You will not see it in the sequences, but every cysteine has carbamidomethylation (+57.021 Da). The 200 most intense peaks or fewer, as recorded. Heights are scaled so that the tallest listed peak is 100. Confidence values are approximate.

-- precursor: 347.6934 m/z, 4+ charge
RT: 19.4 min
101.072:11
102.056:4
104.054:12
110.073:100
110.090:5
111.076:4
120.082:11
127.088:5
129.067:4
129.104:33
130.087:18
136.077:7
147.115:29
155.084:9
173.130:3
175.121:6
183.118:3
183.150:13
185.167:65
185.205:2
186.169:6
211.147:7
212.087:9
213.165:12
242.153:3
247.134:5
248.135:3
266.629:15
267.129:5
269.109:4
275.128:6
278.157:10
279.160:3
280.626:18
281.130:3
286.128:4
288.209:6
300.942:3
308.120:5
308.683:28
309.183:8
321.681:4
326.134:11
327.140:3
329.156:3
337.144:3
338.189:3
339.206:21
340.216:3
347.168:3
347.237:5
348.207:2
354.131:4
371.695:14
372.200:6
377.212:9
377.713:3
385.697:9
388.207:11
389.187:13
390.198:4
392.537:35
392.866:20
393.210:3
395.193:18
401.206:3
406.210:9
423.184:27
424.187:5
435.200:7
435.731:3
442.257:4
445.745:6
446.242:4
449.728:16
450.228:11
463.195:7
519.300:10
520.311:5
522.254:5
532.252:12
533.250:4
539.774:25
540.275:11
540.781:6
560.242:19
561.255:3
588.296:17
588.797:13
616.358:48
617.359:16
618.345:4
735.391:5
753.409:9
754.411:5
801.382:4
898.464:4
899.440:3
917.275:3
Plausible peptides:
1. VLPGMHHPIQMK [almost certain]
Modified residues: none | Precursor error: +13.0 ppm | Explained intensity: 70% | Cleavages seen: 9 of 11 | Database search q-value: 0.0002 | From protein: CUGBP Elav-like family member 1 (CELF1, Q92879) | Location: 84-95 | Taxon: Homo sapiens | Precursor neutral mass: 1386.744 Da
Peak assignments: 110.073 -> imm. H, 185.167 -> a2, 616.358 -> y5, 392.537 -> y10 3+, 129.104 -> y1-H2O, 147.115 -> y1, 308.683 -> y5 2+, 423.184 -> int(PGMH), 539.774 -> y9 2+, 339.206 -> int(PIQ), 560.242 -> int(PGMHH), 130.087 -> y1-NH3, 588.296 -> y10 2+, 617.359 -> y5 isotope, 389.187 -> y3-NH3, 588.797 -> y10 2+ isotope, 183.150 -> int(LP-CO), 104.054 -> imm. M, 213.165 -> b2, 540.275 -> y9 2+ isotope, 388.207 -> y3-H2O, 101.072 -> imm. Q, 326.134 -> int(GMH), 278.157 -> y2, 519.300 -> y4, 406.210 -> y3, 377.212 -> y6 2+, 155.084 -> int(PG), 753.409 -> y6, 309.183 -> y5 2+ isotope, 463.195 -> int(GMHH), 211.147 -> int(LP), 186.169 -> a2 isotope, 540.781 -> y9 2+ 2nd isotope, 275.128 -> int(HH), 445.745 -> y7 2+, 247.134 -> int(HH-CO), 127.088 -> int(PG-CO), 754.411 -> y6 isotope, 424.187 -> int(PGMH) isotope, 111.076 -> imm. H isotope, 269.109 -> int(MH), 279.160 -> y2 isotope, 377.713 -> y6 2+ isotope, 242.153 -> int(IQ), 327.140 -> int(GMH) isotope, 348.207 -> int(HPI)

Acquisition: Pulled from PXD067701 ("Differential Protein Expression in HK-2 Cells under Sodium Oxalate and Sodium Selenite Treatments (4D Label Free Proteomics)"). Sample origin: Homo sapiens. Conditions of this sample: strain: HK-2; material: cells. The protease used was trypsin. The mass spectrometer used was Q Exactive, with HCD as the fragmentation method.